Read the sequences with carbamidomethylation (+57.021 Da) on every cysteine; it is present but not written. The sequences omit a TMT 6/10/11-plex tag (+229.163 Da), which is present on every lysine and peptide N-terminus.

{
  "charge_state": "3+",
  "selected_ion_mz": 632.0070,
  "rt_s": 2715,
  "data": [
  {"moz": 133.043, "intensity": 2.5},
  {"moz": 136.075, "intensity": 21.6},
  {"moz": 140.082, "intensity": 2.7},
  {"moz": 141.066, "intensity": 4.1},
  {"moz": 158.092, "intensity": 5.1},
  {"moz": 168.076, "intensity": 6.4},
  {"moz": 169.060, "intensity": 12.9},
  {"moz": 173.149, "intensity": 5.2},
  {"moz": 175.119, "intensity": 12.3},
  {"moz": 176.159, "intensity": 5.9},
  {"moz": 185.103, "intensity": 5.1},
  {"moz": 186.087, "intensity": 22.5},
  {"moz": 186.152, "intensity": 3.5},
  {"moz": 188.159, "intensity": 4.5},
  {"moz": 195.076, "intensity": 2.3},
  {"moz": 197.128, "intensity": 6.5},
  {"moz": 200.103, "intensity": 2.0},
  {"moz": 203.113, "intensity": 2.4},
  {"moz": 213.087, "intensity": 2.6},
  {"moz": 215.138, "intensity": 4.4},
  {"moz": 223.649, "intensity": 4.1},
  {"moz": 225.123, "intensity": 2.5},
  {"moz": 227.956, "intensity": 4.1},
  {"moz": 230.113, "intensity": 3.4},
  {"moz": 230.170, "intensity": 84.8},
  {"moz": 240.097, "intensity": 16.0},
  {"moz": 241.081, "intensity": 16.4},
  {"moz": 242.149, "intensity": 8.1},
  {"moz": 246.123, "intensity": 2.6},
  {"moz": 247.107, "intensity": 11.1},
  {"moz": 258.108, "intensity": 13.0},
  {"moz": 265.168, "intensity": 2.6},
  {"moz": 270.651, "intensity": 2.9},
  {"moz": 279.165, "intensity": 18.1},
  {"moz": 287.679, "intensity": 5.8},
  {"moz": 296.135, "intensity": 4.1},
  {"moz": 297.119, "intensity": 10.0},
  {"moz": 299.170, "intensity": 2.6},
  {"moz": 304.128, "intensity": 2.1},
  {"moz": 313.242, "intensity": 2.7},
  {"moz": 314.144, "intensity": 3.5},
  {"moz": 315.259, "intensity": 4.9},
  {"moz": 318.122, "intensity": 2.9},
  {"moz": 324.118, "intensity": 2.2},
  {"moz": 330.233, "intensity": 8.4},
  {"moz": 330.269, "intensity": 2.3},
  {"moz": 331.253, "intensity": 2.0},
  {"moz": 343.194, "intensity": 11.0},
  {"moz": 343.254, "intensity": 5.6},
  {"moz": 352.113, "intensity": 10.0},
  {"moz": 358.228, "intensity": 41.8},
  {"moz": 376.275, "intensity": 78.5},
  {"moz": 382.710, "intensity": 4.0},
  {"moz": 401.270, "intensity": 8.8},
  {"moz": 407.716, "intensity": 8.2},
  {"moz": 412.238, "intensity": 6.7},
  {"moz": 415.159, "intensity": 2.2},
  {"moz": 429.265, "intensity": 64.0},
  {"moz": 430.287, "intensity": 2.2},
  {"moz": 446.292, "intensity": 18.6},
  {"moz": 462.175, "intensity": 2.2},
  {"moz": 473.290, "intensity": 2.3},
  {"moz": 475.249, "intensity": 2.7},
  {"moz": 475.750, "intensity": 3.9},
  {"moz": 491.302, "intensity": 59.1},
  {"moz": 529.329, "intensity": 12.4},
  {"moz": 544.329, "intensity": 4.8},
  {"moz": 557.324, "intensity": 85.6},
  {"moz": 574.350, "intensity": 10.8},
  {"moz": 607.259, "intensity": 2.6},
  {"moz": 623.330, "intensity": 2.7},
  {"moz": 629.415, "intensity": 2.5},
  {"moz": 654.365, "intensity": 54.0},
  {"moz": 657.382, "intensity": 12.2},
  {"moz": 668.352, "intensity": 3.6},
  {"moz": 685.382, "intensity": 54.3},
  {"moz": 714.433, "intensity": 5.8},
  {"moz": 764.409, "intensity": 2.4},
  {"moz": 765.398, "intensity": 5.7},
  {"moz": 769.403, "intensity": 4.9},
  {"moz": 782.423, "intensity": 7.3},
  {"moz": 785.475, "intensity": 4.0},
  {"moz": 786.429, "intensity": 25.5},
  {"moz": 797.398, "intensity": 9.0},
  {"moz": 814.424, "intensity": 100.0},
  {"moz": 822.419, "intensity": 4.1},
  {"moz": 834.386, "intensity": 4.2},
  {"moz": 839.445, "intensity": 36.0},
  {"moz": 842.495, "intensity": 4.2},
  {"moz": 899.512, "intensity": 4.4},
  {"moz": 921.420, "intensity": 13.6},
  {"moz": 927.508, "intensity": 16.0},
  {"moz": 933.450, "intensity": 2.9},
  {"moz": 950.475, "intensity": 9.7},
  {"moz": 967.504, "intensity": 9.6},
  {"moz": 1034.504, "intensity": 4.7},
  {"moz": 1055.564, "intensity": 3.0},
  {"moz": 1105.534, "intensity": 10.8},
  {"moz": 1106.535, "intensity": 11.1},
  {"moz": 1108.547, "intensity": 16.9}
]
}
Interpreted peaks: y1 +K (376.275), y2 +D (491.302), y3 +Y (654.365), y4 +Q (782.423), y5 +G (839.445), y6 +Q (967.504), b1 +Q (358.228), b2 +A (429.265), b3 +Q (557.324), b4 +Q (685.382), b5 +E (814.424), b6 +I (927.508), b7 +Q (1055.564), y2-H2O (473.290), y4-H2O (764.409), y4-NH3 (765.398), y4-H2O^2+ (382.710), y5-NH3 (822.419), y6-NH3 (950.475), y6-H2O^2+ (475.249), b2-NH3 (412.238), b4-NH3 (668.352), b5-NH3 (797.398), a1 (330.233), a2 (401.270), a3 (529.329), a5 (786.429), a6 (899.512), internal-QG-CO (158.092), internal-QG (186.087), internal-AQ (200.103), internal-QE-CO (230.113), internal-QE-H2O (240.097), internal-IQ (242.149), internal-QE (258.108), internal-IQG (299.170), internal-QGQ (314.144), immonium Y (136.075), cleaved tag (230.170)
Best hit: QAQQEIQGQYDK
P(correct): 99%
Runners-up: -
Molecular formula: C76[13C]8H134N20[15N]2O27
Precursor error: -0.3 ppm
Intensity explained: 71%
Backbone bonds with an ion: 11 of 11
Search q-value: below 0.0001
Source protein: RE02040p (TwdlY, Q8IR10)
Residues: 180-191
Protein's organism: Drosophila melanogaster
Residues whose order the peaks leave open: none

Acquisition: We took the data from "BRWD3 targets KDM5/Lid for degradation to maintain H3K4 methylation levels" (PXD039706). In terms of species, the sample is from Drosophila melanogaster. The sample: material: embryos; time: 18-24 h after egg laying; extract: anti-HA immunoprecipitation; mixed conditions: BRWD3-HA IP and Oregon-R control IP, 3 replicates each. Protein cleavage by trypsin. Instrument: Orbitrap Fusion (fragmentation by HCD).